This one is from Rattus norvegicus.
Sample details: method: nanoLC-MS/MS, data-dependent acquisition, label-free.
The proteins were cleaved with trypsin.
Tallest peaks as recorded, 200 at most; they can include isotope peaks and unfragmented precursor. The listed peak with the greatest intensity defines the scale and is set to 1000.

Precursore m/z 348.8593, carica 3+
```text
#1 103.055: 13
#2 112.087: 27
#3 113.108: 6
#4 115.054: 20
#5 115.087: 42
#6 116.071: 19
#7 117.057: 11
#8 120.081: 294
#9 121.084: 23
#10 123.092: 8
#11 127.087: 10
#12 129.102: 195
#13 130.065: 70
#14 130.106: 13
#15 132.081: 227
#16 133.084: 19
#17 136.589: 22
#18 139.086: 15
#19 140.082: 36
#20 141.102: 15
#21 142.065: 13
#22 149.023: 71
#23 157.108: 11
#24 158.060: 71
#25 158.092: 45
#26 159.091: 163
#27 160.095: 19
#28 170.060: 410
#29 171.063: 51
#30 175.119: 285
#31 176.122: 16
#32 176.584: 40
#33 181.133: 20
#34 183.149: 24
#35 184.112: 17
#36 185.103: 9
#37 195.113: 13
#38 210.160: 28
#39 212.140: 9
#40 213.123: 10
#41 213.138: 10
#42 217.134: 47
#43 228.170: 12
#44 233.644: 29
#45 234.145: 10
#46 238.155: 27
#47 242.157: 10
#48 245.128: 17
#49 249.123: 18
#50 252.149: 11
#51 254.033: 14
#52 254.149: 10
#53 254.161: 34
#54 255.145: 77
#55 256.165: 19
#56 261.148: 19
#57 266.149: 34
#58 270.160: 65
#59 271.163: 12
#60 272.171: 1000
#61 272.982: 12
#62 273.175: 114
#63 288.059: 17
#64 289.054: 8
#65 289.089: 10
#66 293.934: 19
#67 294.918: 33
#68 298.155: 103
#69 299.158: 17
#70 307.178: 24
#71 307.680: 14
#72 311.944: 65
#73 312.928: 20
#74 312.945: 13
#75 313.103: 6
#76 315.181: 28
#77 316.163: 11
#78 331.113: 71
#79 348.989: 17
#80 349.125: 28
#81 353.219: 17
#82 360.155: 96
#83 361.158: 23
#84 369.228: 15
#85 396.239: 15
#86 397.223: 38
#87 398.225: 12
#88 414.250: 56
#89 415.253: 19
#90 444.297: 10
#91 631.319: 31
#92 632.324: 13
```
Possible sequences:
  WKVPFDPR, probability 0.90
Modifications: none
Molecular formula: C51H73N13O11
Monoisotopic mass: 1043.5553 Da
Error: +0.8 ppm
Bond coverage: 4 of 7
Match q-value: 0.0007
Observed mass: 1043.556 Da
Stretches of unproven order: W1-K2, P4-D6
Peak labels:
m/z 272.171: y2
m/z 120.081: imm. F
m/z 175.119: y1
m/z 159.091: imm. W
m/z 273.175: y2 13C
m/z 298.155: b2-17
m/z 360.155: int. PFD
m/z 255.145: y2-17
m/z 414.250: b3
m/z 217.134: int. PF-28
m/z 158.092: b2^2
m/z 397.223: b3-17
m/z 254.161: y2-18
m/z 631.319: y5
m/z 315.181: b2
m/z 112.087: imm. R-17
m/z 361.158: int. PFD 13C
m/z 121.084: imm. F 13C
m/z 136.589: y2^2
m/z 160.095: imm. W 13C
m/z 415.253: b3 13C
m/z 245.128: int. PF
m/z 299.158: b2-17 13C
m/z 176.122: y1 13C
m/z 396.239: b3-18
m/z 632.324: y5 13C
m/z 228.170: int. KV
m/z 398.225: b3-17 13C
m/z 316.163: y5^2
m/z 157.108: y1-18